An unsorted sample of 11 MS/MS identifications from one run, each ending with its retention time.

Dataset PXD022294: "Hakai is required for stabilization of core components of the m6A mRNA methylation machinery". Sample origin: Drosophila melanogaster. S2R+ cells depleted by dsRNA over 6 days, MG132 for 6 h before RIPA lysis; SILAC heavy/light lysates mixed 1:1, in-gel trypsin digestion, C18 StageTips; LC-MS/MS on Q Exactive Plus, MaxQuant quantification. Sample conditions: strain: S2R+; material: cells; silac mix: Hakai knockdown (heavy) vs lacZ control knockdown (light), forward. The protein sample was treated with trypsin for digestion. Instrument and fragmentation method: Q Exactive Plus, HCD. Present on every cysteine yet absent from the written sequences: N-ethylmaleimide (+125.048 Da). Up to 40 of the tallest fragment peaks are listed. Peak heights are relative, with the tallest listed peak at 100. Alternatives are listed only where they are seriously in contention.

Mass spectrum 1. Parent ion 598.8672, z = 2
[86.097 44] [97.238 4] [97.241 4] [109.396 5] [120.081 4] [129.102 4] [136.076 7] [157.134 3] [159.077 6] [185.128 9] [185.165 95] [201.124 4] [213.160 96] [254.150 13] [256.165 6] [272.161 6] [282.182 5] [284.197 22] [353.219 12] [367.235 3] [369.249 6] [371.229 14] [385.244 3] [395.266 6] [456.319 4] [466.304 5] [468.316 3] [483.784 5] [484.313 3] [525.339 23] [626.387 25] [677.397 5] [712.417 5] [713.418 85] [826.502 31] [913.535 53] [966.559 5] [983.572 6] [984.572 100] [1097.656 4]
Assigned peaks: 185.128 [y1 +R(+10.01)]; 256.165 [y2 +A]; 369.249 [y3 +I]; 468.316 [y4 +V]; 525.339 [y5 +G]; 626.387 [y6 +T]; 713.418 [y7 +S]; 826.502 [y8 +L]; 913.535 [y9 +S]; 984.572 [y10 +A]; 1097.656 [y11 +L]; 213.160 [b2 +VL]; 284.197 [b3 +A]; 371.229 [b4 +S]; 484.313 [b5 +L]; 966.559 [y10-H2O]; 483.784 [y10-H2O^2]; 353.219 [b4-H2O]; 466.304 [b5-H2O]; 185.165 [a2]; 456.319 [a5]; 159.077 [AS internal]; 201.124 [SL internal]; 254.150 [LAS-H2O internal]; 272.161 [LAS internal]; 385.244 [LASL internal]; 86.097 [imm L/I]
Sequence: VLASLSTGVIAR(+10.01)
Reliability: 0.99
Lower-ranked matches: none close
RT: 82.7 min

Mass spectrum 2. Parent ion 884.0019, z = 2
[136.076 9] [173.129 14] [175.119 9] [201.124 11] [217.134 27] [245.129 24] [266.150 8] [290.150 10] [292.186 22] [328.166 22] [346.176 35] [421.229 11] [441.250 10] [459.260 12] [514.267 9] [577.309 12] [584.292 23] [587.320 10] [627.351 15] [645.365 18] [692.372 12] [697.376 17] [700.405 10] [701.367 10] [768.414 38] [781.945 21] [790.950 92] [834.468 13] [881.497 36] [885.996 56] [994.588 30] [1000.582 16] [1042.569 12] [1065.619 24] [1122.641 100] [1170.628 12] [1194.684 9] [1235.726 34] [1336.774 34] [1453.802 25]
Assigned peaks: 292.186 [y2 +HK(+8.01)]; 421.229 [y3 +E]; 584.292 [y4 +Y]; 697.376 [y5 +L]; 768.414 [y6 +A]; 881.497 [y7 +I]; 994.588 [y8 +L]; 1065.619 [y9 +A]; 1122.641 [y10 +G]; 1235.726 [y11 +L]; 1336.774 [y12 +T]; 790.950 [y14^2 +PF]; 834.468 [y15^2 +S]; 645.365 [b6]; 781.945 [y14-H2O^2]; 266.150 [b3-H2O]; 514.267 [b5-H2O]; 627.351 [b6-H2O]; 217.134 [PF-CO internal]; 245.129 [PF internal]; 328.166 [PFT-H2O internal]; 346.176 [PFT internal]; 459.260 [PFTL internal]; 587.320 [PFTLGA internal]; 136.076 [imm Y]
Sequence: VSPFTLGALIALYEHK(+8.01)
Reliability: 0.99
Lower-ranked matches: none close
RT: 151.8 min

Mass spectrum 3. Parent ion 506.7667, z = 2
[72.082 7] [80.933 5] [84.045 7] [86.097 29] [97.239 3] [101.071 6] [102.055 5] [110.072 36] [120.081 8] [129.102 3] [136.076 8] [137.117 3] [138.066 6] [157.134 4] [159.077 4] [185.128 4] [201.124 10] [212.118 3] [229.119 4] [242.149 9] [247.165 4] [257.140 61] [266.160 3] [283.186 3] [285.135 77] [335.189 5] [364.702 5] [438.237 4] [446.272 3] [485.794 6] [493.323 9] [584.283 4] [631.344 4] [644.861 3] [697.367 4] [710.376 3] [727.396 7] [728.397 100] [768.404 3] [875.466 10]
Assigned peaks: 185.128 [y1 +R(+10.01)]; 242.149 [y2 +G]; 631.344 [y5 +FLE]; 728.397 [y6 +P]; 364.702 [y6^2]; 875.466 [y7 +F]; 438.237 [y7^2]; 285.135 [b2 +HF]; 257.140 [a2]; 84.045 [imm E-H2O]; 86.097 [imm L/I]; 102.055 [imm E]; 110.072 [imm H]; 120.081 [imm F]
Sequence: HFPFLEGR(+10.01)
Reliability: 0.98
Lower-ranked matches: none close
RT: 76.9 min

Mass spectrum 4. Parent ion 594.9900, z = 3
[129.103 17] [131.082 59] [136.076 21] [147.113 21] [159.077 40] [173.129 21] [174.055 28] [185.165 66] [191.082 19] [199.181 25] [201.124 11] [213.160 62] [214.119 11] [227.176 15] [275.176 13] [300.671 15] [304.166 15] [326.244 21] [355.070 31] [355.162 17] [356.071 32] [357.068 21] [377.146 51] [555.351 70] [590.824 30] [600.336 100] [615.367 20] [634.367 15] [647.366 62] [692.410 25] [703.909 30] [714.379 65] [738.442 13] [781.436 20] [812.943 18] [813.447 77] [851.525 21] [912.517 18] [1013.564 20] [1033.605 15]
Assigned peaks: 147.113 [y1 +K]; 555.351 [y5]; 692.410 [y6 +H]; 1033.605 [y9 +DLI]; 590.824 [y10^2 +M(+15.99)]; 647.366 [y11^2 +L]; 703.909 [y12^2 +I]; 812.943 [y13^2 +W(+31.99)]; 159.077 [b2 +SA]; 377.146 [b3 +W(+31.99)]; 129.103 [y1-H2O]; 615.367 [y11-CH4SO^2]; 131.082 [a2]
Sequence: SAW(+31.99)ILM(+15.99)DLIHPPLTK
Reliability: 0.90
Lower-ranked matches: none close
RT: 140.3 min

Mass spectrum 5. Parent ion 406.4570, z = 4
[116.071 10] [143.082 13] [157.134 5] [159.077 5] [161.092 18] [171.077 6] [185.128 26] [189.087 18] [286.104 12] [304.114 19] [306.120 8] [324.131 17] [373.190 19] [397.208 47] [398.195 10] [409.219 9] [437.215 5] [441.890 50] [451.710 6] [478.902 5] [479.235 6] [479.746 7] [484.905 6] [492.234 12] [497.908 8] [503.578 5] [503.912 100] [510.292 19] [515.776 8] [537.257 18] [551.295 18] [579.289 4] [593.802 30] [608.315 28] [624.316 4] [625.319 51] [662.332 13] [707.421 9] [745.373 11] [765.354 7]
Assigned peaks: 185.128 [y1 +R(+10.01)]; 409.219 [y3 +SH]; 608.315 [y5 +AQ]; 745.373 [y6 +H]; 373.190 [y6^2]; 479.746 [y8^2 +NV]; 537.257 [y9^2 +D]; 593.802 [y10^2 +L]; 662.332 [y11^2 +H]; 441.890 [y11^3]; 484.905 [y12^3 +E]; 503.912 [y13^3 +G]; 437.215 [b4]; 306.120 [GEH-H2O internal]; 324.131 [GEH internal]
Sequence: LGEHLDNVHAQSHR(+10.01)
Reliability: 0.99
Lower-ranked matches: none close
RT: 22.0 min

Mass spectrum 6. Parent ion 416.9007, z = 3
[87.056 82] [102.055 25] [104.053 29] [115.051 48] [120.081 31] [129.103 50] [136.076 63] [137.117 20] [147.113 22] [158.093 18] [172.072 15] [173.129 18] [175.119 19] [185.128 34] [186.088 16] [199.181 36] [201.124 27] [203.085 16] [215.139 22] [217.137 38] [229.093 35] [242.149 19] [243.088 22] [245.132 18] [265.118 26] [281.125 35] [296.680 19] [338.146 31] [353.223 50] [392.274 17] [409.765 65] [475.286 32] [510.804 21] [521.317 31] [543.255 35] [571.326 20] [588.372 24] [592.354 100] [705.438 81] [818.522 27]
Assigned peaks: 185.128 [y1 +R(+10.01)]; 392.274 [y3 +AK(+8.01)]; 521.317 [y4 +E]; 592.354 [y5 +A]; 296.680 [y5^2]; 705.438 [y6 +I]; 353.223 [y6^2]; 818.522 [y7 +I]; 409.765 [y7^2]; 475.286 [y8^2 +M]; 510.804 [y9^2 +A]; 115.051 [b2 +GG]; 229.093 [b3 +N]; 87.056 [a2]; 158.093 [NA-CO internal]; 172.072 [GN internal]; 186.088 [NA internal]; 203.085 [AM internal]; 217.137 [MI-CO internal]; 245.132 [MI internal]; 102.055 [imm E]; 104.053 [imm M]
Sequence: GGNAMIIAEAK(+8.01)R(+10.01)
Reliability: 0.99
Lower-ranked matches: none close
RT: 42.2 min

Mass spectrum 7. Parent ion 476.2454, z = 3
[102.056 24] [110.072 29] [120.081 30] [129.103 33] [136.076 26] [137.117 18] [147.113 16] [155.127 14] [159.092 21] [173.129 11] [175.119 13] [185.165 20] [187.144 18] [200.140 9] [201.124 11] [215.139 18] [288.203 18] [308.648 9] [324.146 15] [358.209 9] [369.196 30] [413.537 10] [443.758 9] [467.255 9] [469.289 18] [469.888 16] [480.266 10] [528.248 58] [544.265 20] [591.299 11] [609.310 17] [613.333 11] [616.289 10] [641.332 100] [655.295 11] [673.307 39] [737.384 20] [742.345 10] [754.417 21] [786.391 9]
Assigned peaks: 155.127 [y1 +K(+8.01)]; 544.265 [y4 +NQM(+15.99)]; 673.307 [y5 +E]; 786.391 [y6 +L]; 528.248 [b4]; 641.332 [b5 +L]; 754.417 [b6 +L]; 137.117 [y1-H2O]; 480.266 [y4-CH4SO]; 609.310 [y5-CH4SO]; 655.295 [y5-H2O]; 737.384 [b6-NH3]; 369.196 [b6-NH3^2]; 102.056 [imm E]
Sequence: TR(+10.01)MELLENQM(+15.99)K(+8.01)
Reliability: 0.99
Lower-ranked matches: none close
RT: 43.0 min

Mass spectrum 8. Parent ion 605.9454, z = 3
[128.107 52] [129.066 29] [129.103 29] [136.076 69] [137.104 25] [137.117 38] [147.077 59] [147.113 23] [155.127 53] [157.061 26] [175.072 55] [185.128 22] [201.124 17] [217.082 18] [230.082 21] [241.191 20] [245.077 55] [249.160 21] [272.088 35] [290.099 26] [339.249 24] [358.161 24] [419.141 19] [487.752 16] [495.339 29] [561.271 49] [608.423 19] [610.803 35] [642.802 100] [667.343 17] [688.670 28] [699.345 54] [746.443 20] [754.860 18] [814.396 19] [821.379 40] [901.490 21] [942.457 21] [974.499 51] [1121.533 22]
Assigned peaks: 155.127 [y1 +K(+8.01)]; 339.249 [y3 +AI]; 495.339 [y5 +GV]; 746.443 [y8 +GGH]; 974.499 [y9 +C]; 487.752 [y9^2]; 1121.533 [y10 +M(+15.99)]; 561.271 [y10^2]; 642.802 [y11^2 +Y]; 699.345 [y12^2 +L]; 821.379 [y14^2 +DE]; 175.072 [b2 +SS]; 290.099 [b3 +D]; 419.141 [b4 +E]; 137.117 [y1-H2O]; 610.803 [y11-CH4SO^2]; 667.343 [y12-CH4SO^2]; 754.860 [y13-H2O^2]; 157.061 [b2-H2O]; 272.088 [b3-H2O]; 147.077 [a2]; 185.128 [AI internal]; 217.082 [DE-CO internal]; 245.077 [DE internal]; 358.161 [DEL internal]; 136.076 [imm Y]
Sequence: SSDELYM(+15.99)CGGHGVAIK(+8.01)
Reliability: 0.99
Lower-ranked matches: none close
RT: 74.7 min

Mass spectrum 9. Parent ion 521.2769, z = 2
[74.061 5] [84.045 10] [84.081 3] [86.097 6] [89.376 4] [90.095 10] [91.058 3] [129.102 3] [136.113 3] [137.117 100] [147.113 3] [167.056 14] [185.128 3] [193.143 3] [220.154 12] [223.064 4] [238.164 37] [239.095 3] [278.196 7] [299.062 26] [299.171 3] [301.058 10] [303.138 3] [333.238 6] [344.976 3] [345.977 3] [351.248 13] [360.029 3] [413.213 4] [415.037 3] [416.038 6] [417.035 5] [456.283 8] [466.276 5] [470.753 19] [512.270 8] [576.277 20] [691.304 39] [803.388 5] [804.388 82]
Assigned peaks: 185.128 [y1 +R(+10.01)]; 299.171 [y3 +GG]; 413.213 [y4 +N]; 576.277 [y5 +Y]; 691.304 [y6 +D]; 804.388 [y7 +L]; 470.753 [y8^2 +K(+8.01)]; 238.164 [b2 +TK(+8.01)]; 351.248 [b3 +L]; 466.276 [b4 +D]; 220.154 [b2-H2O]; 333.238 [b3-H2O]; 74.061 [a1]; 512.270 [prec-H2O^2]; 86.097 [imm L/I]
Sequence: TK(+8.01)LDYNGGR(+10.01)
Reliability: 0.99
Lower-ranked matches: none close
RT: 19.2 min

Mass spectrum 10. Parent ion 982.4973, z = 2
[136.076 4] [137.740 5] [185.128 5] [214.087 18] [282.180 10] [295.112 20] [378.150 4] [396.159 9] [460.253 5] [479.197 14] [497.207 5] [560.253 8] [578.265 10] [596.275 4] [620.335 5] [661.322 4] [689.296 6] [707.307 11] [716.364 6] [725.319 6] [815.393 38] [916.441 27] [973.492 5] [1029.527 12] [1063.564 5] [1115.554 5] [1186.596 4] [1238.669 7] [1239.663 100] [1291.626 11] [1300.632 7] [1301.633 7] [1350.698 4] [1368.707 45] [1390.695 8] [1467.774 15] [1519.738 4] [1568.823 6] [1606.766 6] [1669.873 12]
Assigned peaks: 185.128 [y1 +R(+10.01)]; 460.253 [y3 +FQ]; 815.393 [y6 +PEE]; 916.441 [y7 +T]; 1029.527 [y8 +L]; 1239.663 [y10 +PL]; 620.335 [y10^2]; 1368.707 [y11 +E]; 1467.774 [y12 +V]; 1568.823 [y13 +T]; 1669.873 [y14 +T]; 295.112 [b2 +FM(+15.99)]; 396.159 [b3 +T]; 497.207 [b4 +T]; 596.275 [b5 +V]; 725.319 [b6 +E]; 1350.698 [y11-H2O]; 378.150 [b3-H2O]; 479.197 [b4-H2O]; 578.265 [b5-H2O]; 661.322 [b6-CH4SO]; 707.307 [b6-H2O]; 973.492 [prec-H2O^2]
Sequence: FM(+15.99)TTVEPLLTPEEFQR(+10.01)
Reliability: 0.90
Lower-ranked matches: none close
RT: 124.5 min

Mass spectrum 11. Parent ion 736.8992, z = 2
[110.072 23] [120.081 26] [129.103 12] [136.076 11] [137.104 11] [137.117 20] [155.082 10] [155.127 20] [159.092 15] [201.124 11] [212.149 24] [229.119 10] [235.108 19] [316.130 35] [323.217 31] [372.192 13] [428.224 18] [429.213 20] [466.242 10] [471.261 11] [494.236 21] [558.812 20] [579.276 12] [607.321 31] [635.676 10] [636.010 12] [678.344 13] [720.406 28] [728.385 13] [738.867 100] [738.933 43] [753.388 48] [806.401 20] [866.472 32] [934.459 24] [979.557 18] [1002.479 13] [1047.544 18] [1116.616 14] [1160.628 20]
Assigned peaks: 155.127 [y1 +K(+8.01)]; 212.149 [y2 +G]; 428.224 [y4 +SE]; 753.388 [y7 +PID]; 866.472 [y8 +L]; 979.557 [y9 +L]; 1116.616 [y10 +H]; 558.812 [y10^2]; 229.119 [b2 +DL]; 494.236 [b4 +QH]; 607.321 [b5 +L]; 720.406 [b6 +L]; 137.117 [y1-H2O]; 201.124 [a2]; 466.242 [a4]; 728.385 [prec-NH3^2]; 110.072 [imm H]
Sequence: DLQHLLPIDSEGK(+8.01)
Reliability: 0.99
Lower-ranked matches: none close
RT: 102.7 min